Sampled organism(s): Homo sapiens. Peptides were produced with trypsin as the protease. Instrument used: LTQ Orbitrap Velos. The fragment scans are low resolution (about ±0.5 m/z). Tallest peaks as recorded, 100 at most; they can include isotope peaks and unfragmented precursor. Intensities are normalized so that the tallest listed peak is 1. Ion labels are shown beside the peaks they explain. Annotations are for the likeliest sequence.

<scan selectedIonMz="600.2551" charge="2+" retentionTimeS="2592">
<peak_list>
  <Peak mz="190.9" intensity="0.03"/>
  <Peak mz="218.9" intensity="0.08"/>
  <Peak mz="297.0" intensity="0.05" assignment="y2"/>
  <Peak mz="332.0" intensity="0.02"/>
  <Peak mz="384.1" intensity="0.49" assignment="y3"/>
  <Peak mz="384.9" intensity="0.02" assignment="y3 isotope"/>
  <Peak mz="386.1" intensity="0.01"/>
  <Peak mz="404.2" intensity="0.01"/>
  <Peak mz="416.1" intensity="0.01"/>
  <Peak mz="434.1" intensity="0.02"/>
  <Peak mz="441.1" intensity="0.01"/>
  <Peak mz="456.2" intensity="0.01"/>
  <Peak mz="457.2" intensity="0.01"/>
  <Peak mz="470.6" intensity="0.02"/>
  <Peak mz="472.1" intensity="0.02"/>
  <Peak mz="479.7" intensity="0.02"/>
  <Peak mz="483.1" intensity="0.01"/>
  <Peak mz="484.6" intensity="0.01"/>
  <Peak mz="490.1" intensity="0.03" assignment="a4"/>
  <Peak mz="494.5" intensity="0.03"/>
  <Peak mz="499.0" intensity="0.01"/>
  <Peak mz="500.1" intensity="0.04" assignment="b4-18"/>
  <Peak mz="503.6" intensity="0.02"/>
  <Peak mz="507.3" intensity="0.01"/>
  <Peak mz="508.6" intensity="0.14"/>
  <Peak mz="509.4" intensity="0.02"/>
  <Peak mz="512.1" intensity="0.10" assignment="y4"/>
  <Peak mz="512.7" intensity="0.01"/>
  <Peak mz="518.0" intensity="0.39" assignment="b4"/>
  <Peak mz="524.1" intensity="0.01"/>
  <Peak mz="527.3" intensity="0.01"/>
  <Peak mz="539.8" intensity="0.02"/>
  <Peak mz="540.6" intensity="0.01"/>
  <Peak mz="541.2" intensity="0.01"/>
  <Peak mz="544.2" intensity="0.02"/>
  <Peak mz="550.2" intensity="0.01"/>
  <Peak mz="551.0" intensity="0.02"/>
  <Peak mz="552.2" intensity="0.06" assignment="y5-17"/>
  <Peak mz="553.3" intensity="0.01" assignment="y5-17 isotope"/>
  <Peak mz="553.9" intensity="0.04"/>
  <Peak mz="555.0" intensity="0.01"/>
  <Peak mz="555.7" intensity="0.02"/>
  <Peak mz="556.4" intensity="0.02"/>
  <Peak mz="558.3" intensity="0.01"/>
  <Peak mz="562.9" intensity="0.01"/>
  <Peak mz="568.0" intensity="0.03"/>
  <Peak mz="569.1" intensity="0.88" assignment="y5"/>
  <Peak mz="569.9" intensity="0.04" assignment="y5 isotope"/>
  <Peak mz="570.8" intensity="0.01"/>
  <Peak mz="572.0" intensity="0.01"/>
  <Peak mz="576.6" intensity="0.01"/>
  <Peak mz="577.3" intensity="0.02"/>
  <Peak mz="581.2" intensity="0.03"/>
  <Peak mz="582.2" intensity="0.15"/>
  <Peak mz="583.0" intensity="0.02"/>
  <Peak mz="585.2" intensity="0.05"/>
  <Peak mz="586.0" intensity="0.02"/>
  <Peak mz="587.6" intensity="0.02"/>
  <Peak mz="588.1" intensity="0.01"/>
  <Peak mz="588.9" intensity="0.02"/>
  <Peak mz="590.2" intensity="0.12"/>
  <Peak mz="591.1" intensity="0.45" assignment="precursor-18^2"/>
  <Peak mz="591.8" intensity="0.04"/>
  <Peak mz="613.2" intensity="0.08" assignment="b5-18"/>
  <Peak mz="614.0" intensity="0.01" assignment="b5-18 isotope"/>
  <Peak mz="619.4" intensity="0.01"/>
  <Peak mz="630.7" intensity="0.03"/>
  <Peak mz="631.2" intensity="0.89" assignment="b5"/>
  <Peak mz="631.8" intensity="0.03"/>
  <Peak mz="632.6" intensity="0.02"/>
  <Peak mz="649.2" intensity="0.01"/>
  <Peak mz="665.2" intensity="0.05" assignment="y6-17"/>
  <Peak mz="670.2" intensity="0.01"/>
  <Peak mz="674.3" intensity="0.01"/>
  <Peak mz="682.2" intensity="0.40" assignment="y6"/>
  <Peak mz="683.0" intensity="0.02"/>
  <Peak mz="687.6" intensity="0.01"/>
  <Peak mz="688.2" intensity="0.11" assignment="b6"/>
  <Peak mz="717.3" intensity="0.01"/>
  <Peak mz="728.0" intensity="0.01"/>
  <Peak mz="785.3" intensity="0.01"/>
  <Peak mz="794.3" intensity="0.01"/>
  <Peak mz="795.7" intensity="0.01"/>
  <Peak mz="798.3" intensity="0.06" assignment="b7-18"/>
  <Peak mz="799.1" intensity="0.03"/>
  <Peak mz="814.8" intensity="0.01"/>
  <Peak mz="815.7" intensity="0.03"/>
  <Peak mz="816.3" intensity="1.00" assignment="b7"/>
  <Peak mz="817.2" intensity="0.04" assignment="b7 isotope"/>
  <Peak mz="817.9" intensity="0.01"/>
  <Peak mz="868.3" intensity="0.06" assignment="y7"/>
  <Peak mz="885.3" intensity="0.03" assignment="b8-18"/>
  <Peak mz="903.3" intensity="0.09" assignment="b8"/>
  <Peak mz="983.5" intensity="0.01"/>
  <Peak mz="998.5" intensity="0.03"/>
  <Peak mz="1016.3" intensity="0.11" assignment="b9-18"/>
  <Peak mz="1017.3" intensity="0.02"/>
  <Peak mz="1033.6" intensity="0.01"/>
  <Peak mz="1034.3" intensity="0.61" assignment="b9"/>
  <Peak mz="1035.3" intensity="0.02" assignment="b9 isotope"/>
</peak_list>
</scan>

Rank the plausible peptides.
ESDWLGQSMF [99%]

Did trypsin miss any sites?
No site was missed.

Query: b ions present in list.
b4, b5, b6, b7, b8 and b9.

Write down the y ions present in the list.
y2, y3, y4, y5, y6 and y7.

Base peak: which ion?
m/z 816.3 corresponds to b7, i.e. the first 7 residues (ESDWLGQ), charge 1+.